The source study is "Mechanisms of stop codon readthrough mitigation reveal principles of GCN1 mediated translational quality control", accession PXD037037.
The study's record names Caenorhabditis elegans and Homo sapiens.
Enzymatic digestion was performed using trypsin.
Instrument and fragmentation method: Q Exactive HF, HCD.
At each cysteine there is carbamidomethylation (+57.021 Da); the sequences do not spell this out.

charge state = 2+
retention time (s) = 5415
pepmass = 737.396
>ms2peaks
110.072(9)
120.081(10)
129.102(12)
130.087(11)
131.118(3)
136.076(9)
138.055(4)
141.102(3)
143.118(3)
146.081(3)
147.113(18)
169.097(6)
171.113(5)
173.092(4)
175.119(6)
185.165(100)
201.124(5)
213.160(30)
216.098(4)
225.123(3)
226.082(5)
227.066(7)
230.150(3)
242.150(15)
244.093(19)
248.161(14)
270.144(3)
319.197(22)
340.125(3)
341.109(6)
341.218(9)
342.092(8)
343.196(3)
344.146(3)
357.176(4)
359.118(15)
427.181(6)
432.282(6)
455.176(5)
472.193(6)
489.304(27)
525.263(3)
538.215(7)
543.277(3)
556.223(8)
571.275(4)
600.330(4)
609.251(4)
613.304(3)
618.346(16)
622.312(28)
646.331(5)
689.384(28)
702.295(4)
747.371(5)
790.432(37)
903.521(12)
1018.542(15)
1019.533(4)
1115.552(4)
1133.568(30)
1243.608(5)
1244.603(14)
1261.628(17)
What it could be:
1. VIQDDLTAEGLATK (0.99)
PTMs: none
Elemental formula: C63H108N16O24
Bonds covered: 12 of 13
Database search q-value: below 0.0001
Source protein: Leucine--tRNA ligase (lars-1, Q09996)
Residues: 494-507
Organism: Caenorhabditis elegans
Neutral mass: 1472.777 Da
Peak identities: y1 at 147.113, y2 at 248.161, y3 at 319.197, y4 at 432.282, y5 at 489.304, y6 at 618.346, y7 at 689.384, y8 at 790.432, y9 at 903.521, y10 at 1018.542, y11 at 1133.568, y12 at 1261.628, b2 at 213.160, b3 at 341.218, b5 at 571.275, y1-H2O at 129.102, y1-NH3 at 130.087, y2-H2O at 230.150, y6-H2O at 600.330, y11-H2O at 1115.552, y12-H2O at 1243.608, y12-NH3 at 1244.603, y12-H2O^2 at 622.312, a2 at 185.165, a5 at 543.277, GL-CO internal at 143.118, GL internal at 171.113, TA internal at 173.092, QD-CO internal at 216.098, IQ internal at 242.150, QD internal at 244.093, GLAT internal at 343.196, DDL internal at 344.146, IQD internal at 357.176, QDD internal at 359.118